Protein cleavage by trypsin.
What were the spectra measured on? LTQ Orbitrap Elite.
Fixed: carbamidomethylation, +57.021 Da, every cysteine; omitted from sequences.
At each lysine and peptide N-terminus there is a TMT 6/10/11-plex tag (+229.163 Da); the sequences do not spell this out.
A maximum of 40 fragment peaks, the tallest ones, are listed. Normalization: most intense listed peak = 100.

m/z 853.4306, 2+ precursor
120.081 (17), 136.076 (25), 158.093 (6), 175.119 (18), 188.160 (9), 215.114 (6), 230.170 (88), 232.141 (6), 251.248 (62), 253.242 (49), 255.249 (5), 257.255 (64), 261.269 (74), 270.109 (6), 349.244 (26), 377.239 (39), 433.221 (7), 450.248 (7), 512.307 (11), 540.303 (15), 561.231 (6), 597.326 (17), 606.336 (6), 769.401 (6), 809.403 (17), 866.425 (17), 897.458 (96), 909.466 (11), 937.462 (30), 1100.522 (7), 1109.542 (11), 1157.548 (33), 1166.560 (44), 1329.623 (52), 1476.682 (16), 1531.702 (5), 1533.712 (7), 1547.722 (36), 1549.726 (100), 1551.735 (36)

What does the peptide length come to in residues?
Its length is 14 residues.

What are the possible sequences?
FYGPDGAYGVFAGR (confidence 0.99)

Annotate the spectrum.
120.081,F immonium
136.076,Y immonium
158.093,y1-NH3
175.119,y1
215.114,y2-NH3
230.170,whole tag
232.141,y2
270.109,int GPD
349.244,a1
377.239,b1
433.221,y4-NH3
450.248,y4
512.307,a2
540.303,b2
561.231,int PDGAYG
597.326,b3
606.336,y6
769.401,y7
809.403,b5
866.425,b6
897.458,y9
909.466,a7
937.462,b7
1100.522,b8
1109.542,y11
1157.548,b9
1166.560,y12
1329.623,y13

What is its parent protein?
Membrane-associated progesterone receptor component (MGAL_10B000244, A0A8B6CVA6), residues 100 to 113.

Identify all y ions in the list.
y1, y2, y4, y6, y7, y9, y11, y12 and y13.